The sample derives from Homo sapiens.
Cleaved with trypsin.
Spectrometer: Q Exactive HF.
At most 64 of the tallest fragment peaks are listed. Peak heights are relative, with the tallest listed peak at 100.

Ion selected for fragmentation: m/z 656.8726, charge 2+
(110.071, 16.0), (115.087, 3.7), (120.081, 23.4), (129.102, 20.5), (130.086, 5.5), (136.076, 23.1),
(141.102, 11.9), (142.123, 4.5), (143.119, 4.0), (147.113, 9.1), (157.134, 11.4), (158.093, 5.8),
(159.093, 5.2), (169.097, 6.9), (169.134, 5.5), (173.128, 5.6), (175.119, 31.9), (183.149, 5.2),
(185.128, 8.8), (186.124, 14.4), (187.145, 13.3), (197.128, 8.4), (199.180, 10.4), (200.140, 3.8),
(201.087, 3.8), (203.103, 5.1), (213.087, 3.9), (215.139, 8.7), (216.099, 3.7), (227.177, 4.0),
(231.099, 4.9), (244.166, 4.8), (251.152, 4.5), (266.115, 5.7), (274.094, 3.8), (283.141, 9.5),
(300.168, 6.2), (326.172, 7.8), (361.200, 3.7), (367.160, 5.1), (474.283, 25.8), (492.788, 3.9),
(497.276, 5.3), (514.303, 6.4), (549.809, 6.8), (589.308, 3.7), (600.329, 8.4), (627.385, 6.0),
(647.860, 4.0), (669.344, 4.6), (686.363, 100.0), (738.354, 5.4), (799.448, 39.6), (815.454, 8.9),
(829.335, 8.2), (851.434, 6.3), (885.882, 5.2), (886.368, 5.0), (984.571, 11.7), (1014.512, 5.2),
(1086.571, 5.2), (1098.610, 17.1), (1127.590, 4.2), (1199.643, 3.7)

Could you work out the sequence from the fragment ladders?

Since the precursor at m/z 656.8726 has charge 2+, its neutral mass is 1311.731 Da.

The y series goes from the C-terminus, and its starting value is water plus a proton (19.018):
y1 175.119: +156.101 = R
y2 361.200: +186.081 = W
y3 474.283: +113.083 = L/I
y4 589.308: +115.025 = D
y5 686.363: +97.055 = P
y6 799.448: +113.085 = L/I
y7 984.571: +185.123 = K(+57.02)
y8 1098.610: +114.039 = N
y9 1199.643: +101.033 = T
From the final y ion to the whole peptide (MH+): 113.09 = L/I

b series | from N-terminus | start H+ (1.007):
b2 215.139: +214.132 = possibly L/I + T (order not shown)
b4 514.303: +299.164 = possibly L/I + W (order not shown)
b5 627.385: +113.082 = L/I

The sequence assigned to this spectrum is LTNK[Carbamidomethyl]LPDLWR, and its computed mass is 1311.730 Da. The mass differences alone cannot distinguish L from I.

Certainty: probable, 90%
Peak labels:
158.093 y1-NH3
159.093 immonium W
175.119 y1
187.145 a2
197.128 b2-H2O
213.087 internal PD
215.139 b2
216.099 internal TN
300.168 internal NK[Carbamidomethyl]
326.172 internal LPD
361.200 y2
474.283 y3
492.788 y7²⁺
497.276 b4-NH3
514.303 b4
549.809 y8²⁺
589.308 y4
600.329 y9²⁺
627.385 b5
647.860 precursor-H2O²⁺
669.344 y5-NH3
686.363 y5
799.448 y6
984.571 y7
1098.610 y8
1199.643 y9